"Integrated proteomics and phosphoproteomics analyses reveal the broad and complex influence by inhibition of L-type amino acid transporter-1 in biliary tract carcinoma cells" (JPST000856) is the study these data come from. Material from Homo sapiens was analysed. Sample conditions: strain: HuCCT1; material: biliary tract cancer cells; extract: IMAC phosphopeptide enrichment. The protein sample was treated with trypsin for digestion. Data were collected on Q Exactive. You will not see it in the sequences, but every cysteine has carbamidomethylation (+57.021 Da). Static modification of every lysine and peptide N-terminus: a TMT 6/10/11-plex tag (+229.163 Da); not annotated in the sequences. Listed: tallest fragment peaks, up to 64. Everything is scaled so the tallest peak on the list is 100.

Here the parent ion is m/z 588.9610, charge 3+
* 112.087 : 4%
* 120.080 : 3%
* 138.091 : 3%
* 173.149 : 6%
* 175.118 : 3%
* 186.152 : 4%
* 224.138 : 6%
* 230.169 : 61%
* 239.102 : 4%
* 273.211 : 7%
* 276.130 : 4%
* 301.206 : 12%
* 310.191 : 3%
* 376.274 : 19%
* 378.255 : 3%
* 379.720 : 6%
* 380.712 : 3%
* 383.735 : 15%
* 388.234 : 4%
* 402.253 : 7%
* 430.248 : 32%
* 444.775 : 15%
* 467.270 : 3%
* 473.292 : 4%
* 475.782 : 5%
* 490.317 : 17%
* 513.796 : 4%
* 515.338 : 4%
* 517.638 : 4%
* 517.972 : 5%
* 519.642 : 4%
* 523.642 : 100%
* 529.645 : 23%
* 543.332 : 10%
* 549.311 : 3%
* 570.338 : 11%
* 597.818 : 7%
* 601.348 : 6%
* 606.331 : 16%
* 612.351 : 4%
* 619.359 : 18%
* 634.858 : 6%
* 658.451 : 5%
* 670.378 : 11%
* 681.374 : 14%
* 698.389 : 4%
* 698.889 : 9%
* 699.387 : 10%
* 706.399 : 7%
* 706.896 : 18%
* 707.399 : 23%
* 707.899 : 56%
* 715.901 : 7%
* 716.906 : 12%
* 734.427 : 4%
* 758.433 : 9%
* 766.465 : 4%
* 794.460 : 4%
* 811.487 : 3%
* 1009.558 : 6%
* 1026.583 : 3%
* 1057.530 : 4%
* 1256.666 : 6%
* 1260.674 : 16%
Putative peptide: AEIS[Phospho]S[Phospho]IRENK (confidence 0.99)
Mods: phosphorylation on S4 and phosphorylation on S5; Bonds covered: 8 of 9; From protein: Ankycorbin (RAI14, Q9P0K7); Order not fixed by the main ion series: none
Peak identities:
  376.274 y1
  490.317 y2
  619.359 y3
  388.234 y4++
  444.775 y5++
  301.206 b1
  430.248 b2
  543.332 b3
  473.292 y2-NH3
  601.348 y3-H2O
  758.433 y4-NH3
  379.720 y4-NH3++
  612.351 b4-H3PO4
  273.211 a1
  402.253 a2
  515.338 a3
  112.087 R-NH3 immonium
  230.169 intact tag